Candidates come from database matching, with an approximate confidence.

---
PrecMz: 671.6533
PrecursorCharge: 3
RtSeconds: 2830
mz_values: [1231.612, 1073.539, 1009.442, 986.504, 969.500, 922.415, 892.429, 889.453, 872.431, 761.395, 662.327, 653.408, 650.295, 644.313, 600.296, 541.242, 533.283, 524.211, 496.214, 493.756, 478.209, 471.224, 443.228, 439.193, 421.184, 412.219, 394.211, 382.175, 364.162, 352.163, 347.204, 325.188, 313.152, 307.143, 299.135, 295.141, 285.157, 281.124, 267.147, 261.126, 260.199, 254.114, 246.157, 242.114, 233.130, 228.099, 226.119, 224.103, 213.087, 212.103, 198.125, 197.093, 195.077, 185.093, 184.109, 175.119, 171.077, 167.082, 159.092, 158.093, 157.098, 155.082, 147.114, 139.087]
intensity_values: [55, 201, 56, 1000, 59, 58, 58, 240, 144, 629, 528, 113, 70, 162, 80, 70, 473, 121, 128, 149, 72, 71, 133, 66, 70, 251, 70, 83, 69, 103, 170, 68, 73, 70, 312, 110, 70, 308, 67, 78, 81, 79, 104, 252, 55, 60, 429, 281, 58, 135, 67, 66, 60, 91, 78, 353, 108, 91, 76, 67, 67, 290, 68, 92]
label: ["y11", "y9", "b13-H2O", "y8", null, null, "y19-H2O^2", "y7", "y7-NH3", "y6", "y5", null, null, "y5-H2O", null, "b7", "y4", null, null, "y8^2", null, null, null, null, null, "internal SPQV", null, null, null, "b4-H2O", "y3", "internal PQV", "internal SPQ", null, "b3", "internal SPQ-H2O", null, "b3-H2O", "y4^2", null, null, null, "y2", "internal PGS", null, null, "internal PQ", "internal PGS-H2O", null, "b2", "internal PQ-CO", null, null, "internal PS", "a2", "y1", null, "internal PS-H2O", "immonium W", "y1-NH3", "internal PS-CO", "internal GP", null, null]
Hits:
#1 [+57.0215]-GPSAGGGPGSGTSPQVEWTAR | 0.40

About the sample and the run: Taxon: Homo sapiens. The sample was digested using trypsin. The mass spectrometer used was Q Exactive HF, with HCD as the fragmentation method.